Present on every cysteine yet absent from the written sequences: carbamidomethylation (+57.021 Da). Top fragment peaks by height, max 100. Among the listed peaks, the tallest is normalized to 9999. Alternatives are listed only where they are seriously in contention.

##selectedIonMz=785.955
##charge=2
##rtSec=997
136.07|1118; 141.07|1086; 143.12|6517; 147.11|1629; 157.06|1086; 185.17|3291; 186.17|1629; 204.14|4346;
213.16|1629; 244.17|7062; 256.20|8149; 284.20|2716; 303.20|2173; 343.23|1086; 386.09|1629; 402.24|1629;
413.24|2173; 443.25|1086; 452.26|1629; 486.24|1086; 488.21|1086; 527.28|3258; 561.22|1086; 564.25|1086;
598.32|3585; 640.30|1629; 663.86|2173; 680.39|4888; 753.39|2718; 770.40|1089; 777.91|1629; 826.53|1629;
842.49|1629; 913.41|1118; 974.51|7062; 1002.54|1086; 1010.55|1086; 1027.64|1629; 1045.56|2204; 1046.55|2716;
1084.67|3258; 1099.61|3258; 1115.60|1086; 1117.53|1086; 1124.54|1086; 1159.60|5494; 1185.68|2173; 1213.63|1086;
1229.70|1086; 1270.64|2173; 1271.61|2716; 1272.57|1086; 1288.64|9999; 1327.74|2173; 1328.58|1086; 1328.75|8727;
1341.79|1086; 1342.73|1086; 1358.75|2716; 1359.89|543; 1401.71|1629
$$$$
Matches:
1. IVSSTGALELKEVPK [90%]
Theoretical neutral mass: 1569.8978 Da; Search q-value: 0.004; Precursor neutral mass: 1569.895 Da; Order not shown by the fragments: I1-V2, S3-L8, E9-E12
Labelled peaks:
244.17 → y2
598.32 → b7-H2O
185.17 → a2
527.28 → b6-H2O
1358.75 → y13
413.24 → y7-NH3++
1327.74 → b13
147.11 → y1
842.49 → y7
343.23 → y3

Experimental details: Sample conditions: organism: Schwanniomyces etchellsii; strain: CECT 11406; material: yeast cells. The peptides come from proteins digested with trypsin. The spectra were recorded on TripleTOF 6600+.